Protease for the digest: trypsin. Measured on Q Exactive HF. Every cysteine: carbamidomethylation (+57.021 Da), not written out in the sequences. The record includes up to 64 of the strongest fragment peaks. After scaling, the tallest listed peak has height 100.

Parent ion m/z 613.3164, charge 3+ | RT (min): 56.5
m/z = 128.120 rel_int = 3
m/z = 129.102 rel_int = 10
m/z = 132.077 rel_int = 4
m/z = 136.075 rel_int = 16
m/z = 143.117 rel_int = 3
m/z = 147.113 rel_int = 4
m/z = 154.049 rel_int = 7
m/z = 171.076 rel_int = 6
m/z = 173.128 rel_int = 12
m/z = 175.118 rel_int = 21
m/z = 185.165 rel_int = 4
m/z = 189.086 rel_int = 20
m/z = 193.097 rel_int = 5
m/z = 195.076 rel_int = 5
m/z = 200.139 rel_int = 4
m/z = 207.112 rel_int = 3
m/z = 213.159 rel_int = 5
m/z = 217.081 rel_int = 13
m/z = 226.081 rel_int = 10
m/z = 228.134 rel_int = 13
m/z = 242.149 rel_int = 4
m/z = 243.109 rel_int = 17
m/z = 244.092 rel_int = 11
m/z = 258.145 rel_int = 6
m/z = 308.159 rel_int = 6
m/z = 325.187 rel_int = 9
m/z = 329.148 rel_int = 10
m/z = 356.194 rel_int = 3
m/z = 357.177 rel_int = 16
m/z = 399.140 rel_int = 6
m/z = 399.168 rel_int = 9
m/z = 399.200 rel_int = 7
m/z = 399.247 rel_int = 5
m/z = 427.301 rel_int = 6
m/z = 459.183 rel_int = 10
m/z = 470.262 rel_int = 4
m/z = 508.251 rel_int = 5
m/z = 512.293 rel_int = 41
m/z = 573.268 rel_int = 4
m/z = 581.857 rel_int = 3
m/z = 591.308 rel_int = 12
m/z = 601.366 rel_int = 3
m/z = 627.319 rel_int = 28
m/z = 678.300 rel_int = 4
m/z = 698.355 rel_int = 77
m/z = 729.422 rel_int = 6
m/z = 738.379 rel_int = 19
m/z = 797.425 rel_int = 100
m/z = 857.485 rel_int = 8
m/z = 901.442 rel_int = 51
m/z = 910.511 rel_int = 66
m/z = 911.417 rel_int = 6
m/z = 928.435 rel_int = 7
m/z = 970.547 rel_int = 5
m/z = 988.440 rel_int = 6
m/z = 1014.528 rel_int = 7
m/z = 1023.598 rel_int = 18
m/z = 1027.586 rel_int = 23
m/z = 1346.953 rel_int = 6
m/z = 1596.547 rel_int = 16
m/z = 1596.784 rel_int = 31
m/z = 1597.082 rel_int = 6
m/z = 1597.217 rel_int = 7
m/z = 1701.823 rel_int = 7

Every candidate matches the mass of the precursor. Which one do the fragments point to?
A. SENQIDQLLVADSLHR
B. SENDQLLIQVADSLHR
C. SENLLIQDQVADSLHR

A, that is, SENQIDQLLVADSLHR.

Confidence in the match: firm, 99%
Marked peaks: 175.118: y1; 185.165: internal LV-CO; 189.086: a2; 213.159: internal LV; 217.081: b2; 226.081: internal EN-H2O; 242.149: internal QI; 243.109: internal NQ; 244.092: internal EN; 356.194: internal NQI; 357.177: internal QID; 459.183: b4; 470.262: internal IDQL; 512.293: y4; 627.319: y5; 698.355: y6; 797.425: y7; 910.511: y8; 928.435: b8; 1023.598: y9
Probably co-isolated: NPIYFLSTDR (2+), giving 325.187: b3; 591.308: y5; 738.379: y6; 901.442: y7; 1014.528: y8